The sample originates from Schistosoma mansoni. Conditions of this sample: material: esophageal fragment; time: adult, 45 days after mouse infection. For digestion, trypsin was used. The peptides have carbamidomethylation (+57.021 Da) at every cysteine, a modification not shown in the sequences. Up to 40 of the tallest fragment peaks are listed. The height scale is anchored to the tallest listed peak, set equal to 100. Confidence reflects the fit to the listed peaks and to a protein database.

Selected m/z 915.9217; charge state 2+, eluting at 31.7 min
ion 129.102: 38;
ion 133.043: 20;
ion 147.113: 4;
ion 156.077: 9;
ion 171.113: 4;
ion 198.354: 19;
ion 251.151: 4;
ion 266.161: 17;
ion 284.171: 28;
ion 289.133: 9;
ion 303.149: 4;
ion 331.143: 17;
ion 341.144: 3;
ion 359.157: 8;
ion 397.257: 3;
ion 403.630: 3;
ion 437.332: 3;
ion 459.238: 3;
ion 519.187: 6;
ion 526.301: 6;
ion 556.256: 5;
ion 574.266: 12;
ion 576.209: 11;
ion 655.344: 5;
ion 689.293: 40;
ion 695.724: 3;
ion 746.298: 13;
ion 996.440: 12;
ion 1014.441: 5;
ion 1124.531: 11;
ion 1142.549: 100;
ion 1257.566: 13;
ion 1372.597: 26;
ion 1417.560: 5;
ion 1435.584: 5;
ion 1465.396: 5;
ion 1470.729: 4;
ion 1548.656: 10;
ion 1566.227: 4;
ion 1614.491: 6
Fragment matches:
  147.113 y1
  284.171 y2
  397.257 y3
  526.301 y4
  655.344 y5
  1142.549 y9
  1257.566 y10
  1372.597 y11
  171.113 b2
  331.143 b3
  459.238 b4
  574.266 b5
  689.293 b6
  129.102 y1-H2O
  266.161 y2-H2O
  1124.531 y9-H2O
  556.256 b5-H2O
  1417.560 b12-NH3
  303.149 a3
  251.151 internal IH
  289.133 internal CK
  341.144 internal PEN
  359.157 internal KDD
  519.187 internal CKDD
  746.298 internal PENFEE
  133.043 imm(C(cam))
Proposed sequence: IGCKDDPENFEEIHK
Confidence: very strong
Modified residues: only the fixed ones
Chemical formula: C78H119N21O28S
Theoretical neutral mass: 1829.8254 Da
Precursor mass error: +1.9 ppm
Share of listed intensity explained: 80%
Observed mass: 1829.829 Da
Order not fixed by the main ion series: I1-G2, P7-F10